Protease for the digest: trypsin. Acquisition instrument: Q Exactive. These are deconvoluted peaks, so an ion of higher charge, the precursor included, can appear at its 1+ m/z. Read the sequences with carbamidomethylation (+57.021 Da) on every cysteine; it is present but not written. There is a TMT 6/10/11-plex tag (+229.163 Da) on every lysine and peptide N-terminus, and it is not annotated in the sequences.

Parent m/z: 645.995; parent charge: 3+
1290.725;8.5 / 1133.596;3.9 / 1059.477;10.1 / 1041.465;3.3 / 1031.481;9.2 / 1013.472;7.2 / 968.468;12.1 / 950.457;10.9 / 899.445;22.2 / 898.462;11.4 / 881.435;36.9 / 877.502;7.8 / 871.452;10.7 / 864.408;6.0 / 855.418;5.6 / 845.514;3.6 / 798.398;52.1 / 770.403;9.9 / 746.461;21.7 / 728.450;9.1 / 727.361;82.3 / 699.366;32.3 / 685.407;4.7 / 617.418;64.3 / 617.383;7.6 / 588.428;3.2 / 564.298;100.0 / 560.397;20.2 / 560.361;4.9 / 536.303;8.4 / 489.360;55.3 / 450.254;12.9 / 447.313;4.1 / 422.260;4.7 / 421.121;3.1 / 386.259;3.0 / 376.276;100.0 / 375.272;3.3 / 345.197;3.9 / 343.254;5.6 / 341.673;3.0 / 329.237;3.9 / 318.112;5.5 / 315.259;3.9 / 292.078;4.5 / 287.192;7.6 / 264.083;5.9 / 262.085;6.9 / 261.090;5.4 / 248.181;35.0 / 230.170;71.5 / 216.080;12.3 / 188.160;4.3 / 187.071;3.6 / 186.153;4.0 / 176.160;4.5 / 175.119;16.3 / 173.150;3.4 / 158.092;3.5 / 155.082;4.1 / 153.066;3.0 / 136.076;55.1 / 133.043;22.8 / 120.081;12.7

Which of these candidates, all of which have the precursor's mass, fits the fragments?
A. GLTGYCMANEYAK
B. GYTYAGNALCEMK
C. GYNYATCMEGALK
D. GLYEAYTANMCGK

Result: C, GYNYATCMEGALK.

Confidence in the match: near certain
Identified fragments:
| m/z | ion |
|---|---|
| 133.043 | Imm-C(cam) |
| 136.076 | Imm-Y |
| 187.071 | EG internal |
| 230.170 | cleaved tag |
| 261.090 | ME internal |
| 262.085 | TC internal |
| 264.083 | CM-28 internal |
| 287.192 | b1 |
| 292.078 | CM internal |
| 318.112 | MEG internal |
| 376.276 | y1 |
| 421.121 | CME internal |
| 422.260 | a2 |
| 450.254 | b2 |
| 489.360 | y2 |
| 536.303 | a3 |
| 560.397 | y3 |
| 564.298 | b3 |
| 617.418 | y4 |
| 699.366 | a4 |
| 727.361 | b4 |
| 728.450 | y5-18 |
| 746.461 | y5 |
| 770.403 | a5 |
| 798.398 | b5 |
| 871.452 | a6 |
| 877.502 | y6 |
| 881.435 | b6-18 |
| 899.445 | b6 |
| 1031.481 | a7 |
| 1041.465 | b7-18 |
| 1059.477 | b7 |